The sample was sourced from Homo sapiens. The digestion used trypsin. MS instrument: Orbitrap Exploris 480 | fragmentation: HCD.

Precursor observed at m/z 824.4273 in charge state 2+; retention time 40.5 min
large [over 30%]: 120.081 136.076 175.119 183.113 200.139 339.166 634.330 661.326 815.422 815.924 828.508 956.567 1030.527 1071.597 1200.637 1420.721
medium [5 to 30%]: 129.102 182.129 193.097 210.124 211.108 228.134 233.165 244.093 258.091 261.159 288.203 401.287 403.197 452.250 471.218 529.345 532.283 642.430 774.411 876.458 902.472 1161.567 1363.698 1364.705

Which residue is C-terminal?
Arginine (R)

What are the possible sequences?
QVGYEDQWLQLLR, probability 99%

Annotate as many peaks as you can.
Imm-Y at 136.076 | y1 at 175.119 | a2 at 200.139 | b2-H2O at 210.124 | b2-NH3 at 211.108 | b2 at 228.134 | DQ internal at 244.093 | y2 at 288.203 | y3 at 401.287 | y4 at 529.345 | y5 at 642.430 | prec-H2O 2+ at 815.422 | prec-H2O 2+ isotope at 815.924 | y6 at 828.508 | y7 at 956.567 | y8 at 1071.597 | y9 at 1200.637 | y10 at 1363.698 | y10 isotope at 1364.705 | y11 at 1420.721
Likely also present: INNEIDQLMNQMQQIETQQR [z=3] - b4 at 471.218 | y4 at 532.283 | y5 at 661.326 | y6 at 774.411 | y7 at 902.472 | y8 at 1030.527 | y9 at 1161.567